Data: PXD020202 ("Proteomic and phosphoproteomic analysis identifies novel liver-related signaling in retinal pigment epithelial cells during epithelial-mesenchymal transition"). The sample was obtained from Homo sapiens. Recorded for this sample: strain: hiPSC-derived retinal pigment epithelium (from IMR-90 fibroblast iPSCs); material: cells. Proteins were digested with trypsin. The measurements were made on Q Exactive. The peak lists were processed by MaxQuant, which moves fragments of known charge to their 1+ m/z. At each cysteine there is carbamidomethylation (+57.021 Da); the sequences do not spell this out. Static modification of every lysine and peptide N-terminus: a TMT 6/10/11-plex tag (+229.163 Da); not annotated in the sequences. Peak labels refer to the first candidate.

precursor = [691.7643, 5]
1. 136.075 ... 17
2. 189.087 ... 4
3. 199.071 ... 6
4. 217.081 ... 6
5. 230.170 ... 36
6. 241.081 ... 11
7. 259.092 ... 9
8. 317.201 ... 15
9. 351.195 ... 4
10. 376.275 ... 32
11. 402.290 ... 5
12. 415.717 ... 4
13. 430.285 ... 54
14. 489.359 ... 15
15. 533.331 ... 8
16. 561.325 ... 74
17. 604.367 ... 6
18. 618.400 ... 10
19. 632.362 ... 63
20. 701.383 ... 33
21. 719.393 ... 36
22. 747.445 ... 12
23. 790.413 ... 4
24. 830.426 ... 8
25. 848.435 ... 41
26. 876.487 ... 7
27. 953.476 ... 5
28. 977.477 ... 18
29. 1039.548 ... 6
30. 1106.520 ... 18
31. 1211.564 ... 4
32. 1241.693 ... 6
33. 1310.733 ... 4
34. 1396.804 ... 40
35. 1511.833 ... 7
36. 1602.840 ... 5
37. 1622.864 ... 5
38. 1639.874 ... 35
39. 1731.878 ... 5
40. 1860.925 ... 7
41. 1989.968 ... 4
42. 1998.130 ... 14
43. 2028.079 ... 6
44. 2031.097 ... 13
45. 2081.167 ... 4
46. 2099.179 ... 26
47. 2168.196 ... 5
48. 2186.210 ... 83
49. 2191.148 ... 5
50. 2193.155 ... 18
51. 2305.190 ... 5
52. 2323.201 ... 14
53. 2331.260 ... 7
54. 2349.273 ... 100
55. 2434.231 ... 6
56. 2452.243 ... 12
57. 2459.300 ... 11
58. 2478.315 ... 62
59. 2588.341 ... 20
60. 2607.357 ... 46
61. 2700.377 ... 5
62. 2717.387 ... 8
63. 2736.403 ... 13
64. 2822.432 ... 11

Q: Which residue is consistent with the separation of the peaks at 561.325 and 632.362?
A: A gap of 71.037 fits alanine (A), residue mass 71.037.

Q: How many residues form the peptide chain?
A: It has 21 residues.

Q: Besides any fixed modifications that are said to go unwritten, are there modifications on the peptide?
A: No modification to report.

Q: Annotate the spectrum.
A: {"y1 +K": 376.275, "y2 +I": 489.359, "y3 +E": 618.400, "y4 +E": 747.445, "y5 +E": 876.487, "y6 +Y": 1039.548, "y7 +K": 1396.804, "y8 +D": 1511.833, "y10 +KE": 1998.130, "y11 +T": 2099.179, "y12 +S": 2186.210, "y13 +Y": 2349.273, "y14 +E": 2478.315, "y15 +E": 2607.357, "y16 +E": 2736.403, "b1 +S": 317.201, "b2 +L": 430.285, "b3 +M": 561.325, "b4 +A": 632.362, "b5 +S": 719.393, "b6 +E": 848.435, "b7 +E": 977.477, "b8 +E": 1106.520, "y9-H2O": 1622.864, "y11-H2O": 2081.167, "y12-H2O": 2168.196, "y13-H2O": 2331.260, "b5-H2O": 701.383, "b6-H2O": 830.426, "a2": 402.290, "a3": 533.331, "a4": 604.367, "int. ST": 189.087, "int. SE-H2O": 199.071, "int. SE": 217.081, "int. EE-H2O": 241.081, "int. EE": 259.092, "imm(Y)": 136.075, "cleaved tag": 230.170}

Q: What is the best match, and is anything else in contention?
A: SLMASEEEYSTKEDKYEEEIK, probability 0.99